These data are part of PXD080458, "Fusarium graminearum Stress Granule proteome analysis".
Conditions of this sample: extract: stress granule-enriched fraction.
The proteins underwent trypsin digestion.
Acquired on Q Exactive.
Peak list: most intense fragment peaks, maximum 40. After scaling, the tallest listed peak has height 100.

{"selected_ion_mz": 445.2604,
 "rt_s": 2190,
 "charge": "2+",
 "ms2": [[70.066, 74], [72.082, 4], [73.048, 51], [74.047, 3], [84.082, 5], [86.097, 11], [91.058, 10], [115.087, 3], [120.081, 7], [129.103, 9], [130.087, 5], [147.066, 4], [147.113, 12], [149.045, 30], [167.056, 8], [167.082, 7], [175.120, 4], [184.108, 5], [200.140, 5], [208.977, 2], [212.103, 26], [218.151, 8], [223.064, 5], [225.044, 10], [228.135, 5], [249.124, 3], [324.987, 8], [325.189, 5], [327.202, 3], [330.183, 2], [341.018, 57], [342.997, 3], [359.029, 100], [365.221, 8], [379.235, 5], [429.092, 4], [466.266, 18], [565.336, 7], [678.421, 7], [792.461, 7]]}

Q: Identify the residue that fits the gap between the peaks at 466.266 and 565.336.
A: Spacing 99.070 -> valine (V), residue mass 99.068.

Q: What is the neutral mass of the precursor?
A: A neutral mass of 888.506 Da follows from (m/z − 1.00728) × 2.

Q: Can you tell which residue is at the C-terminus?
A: The residue is lysine (K).

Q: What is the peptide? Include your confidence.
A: {"PNLVTFAK": "high"}

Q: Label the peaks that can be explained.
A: imm P at 70.066; b(2) at 212.103; y(4) at 466.266; y(1) at 147.113; imm L/I at 86.097; y(1)-H2O at 129.103; y(2) at 218.151; y(3) at 365.221; imm F at 120.081; y(5) at 565.336; y(6) at 678.421; y(7) at 792.461; y(1)-NH3 at 130.087; y(2)-H2O at 200.140; a(2) at 184.108; b(3) at 325.189; imm K-NH3 at 84.082; imm V at 72.082; int. NLV at 327.202

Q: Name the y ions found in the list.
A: y1, y2, y3, y4, y5, y6 and y7.